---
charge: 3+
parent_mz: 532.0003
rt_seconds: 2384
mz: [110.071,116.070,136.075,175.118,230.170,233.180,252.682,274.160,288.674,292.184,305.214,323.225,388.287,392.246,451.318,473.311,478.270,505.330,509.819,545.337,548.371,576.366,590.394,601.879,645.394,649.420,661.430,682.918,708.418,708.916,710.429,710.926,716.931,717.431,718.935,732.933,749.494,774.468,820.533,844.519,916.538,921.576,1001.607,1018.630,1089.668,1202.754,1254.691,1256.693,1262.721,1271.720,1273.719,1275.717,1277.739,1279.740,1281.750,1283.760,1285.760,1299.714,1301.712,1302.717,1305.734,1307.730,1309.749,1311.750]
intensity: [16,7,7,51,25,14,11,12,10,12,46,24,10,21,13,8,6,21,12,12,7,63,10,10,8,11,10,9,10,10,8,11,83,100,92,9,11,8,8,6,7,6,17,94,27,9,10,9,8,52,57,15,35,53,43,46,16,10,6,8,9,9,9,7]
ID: (tmtpro)-SLAPTAAAK(tmtpro)R - very high, 99%
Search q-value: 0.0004; Taxon: Homo sapiens; Measured neutral mass: 1592.979 Da; Order taken from the database: A8-K9
Fragment annotation:
ion	m/z
y1	175.118
tag ion	305.214
b1	392.246
b2	505.330
y7++	509.819
y8++	545.337
a3	548.371
b3	576.366
y2-NH3	590.394
y9++	601.879
y3-NH3	661.430
y4	749.494
b5	774.468
y5	820.533
int PTAAAK(tmtpro)	844.519
b7	916.538
y6	921.576
y7-NH3	1001.607
y7	1018.630
y8	1089.668
y9	1202.754

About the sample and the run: The sample analysed here came from Homo sapiens. Digestion of the proteins employed trypsin. Instrument: Orbitrap Exploris 480; fragmentation: HCD.